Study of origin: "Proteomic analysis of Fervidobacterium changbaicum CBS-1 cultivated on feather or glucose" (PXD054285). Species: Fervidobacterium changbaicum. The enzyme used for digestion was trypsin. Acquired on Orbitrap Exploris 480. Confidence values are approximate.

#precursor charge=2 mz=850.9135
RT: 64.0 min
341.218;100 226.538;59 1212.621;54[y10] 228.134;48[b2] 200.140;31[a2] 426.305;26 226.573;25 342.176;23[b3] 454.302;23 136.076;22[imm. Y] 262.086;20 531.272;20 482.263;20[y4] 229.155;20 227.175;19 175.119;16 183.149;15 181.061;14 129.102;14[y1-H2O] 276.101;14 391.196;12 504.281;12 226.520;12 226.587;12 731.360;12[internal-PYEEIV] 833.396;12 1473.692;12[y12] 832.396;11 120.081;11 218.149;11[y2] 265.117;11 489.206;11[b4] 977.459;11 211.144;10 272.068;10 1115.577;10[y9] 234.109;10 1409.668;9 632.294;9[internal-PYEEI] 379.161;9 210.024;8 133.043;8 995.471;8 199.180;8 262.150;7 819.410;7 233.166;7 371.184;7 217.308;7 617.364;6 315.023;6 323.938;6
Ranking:
1. VQNM[+15.9949]PYEEIVTYAK, probable, 90%
Mods: oxidation on M4
Molecular formula: C76H117N17O25S
Calculated monoisotopic mass: 1699.8127 Da
Bond coverage: 6 of 13
Neutral mass: 1699.812 Da
Residues the ladder does not order: V1-Q2, Y6-V10, T11-Y12, A13-K14